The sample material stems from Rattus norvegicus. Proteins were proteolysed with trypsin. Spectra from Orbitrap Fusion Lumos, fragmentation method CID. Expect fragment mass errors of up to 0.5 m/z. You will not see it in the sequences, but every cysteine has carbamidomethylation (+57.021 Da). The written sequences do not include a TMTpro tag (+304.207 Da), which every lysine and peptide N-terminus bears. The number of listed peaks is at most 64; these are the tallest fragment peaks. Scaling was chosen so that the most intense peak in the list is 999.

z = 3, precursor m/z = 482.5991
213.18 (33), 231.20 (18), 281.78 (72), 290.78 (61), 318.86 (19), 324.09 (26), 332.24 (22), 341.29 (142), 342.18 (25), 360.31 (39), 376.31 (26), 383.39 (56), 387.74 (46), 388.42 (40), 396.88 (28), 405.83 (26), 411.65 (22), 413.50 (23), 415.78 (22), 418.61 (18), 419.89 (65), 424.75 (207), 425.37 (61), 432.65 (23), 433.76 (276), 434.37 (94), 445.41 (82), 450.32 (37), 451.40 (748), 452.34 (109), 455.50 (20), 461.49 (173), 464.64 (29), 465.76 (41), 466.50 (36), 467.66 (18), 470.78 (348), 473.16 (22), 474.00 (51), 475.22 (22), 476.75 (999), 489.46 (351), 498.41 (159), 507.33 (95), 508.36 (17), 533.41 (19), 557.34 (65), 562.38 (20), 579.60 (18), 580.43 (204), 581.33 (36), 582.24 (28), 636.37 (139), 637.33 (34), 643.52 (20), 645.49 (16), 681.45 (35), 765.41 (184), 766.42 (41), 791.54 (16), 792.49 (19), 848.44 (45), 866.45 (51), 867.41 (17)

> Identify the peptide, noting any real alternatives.
* AMEETEK, firm

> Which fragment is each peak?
{"precursor-18(3+)": 476.75, "y(1)": 451.40, "b(6)-18(2+)": 489.46, "b(5)(2+)": 433.76, "b(5)-18(2+)": 424.75, "y(2)": 580.43, "b(4)": 765.41, "y(5)-18(2+)": 461.49, "b(6)(2+)": 498.41, "y(3)(2+)": 341.29, "b(3)": 636.37, "y(1)+i": 452.34, "b(2)": 507.33, "b(5)": 866.45, "b(5)-18": 848.44, "b(4)+i": 766.42, "y(2)+i": 581.33, "y(3)": 681.45, "b(3)+i": 637.33, "b(1)": 376.31, "y(4)(2+)": 405.83, "b(2)+i": 508.36, "b(5)+i": 867.41}

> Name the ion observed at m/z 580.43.
m/z: 580.43 | Ion: y(2) | Description: the last 2 residues (EK), charge 1+

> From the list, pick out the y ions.
y1, y2, y3 and y4.